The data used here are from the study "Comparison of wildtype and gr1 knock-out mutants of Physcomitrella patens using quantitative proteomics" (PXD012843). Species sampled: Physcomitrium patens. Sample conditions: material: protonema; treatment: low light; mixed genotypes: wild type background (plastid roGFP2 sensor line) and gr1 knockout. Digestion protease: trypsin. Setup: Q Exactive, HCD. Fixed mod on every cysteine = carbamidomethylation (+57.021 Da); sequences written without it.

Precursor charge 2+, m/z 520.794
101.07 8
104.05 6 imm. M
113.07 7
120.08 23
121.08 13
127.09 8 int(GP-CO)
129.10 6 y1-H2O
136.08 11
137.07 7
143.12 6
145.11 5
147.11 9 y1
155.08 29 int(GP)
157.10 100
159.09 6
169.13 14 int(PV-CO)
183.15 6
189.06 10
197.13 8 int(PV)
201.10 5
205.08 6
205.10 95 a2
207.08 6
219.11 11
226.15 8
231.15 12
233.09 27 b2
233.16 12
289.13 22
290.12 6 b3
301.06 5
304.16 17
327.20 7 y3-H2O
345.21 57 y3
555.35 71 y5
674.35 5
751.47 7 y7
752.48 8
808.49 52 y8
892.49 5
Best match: TMGPVPLPTK
Match confidence: 99%
Mods: none
Residues the ladder does not order: T1-M2, P4-V5, P6-L7, P8-T9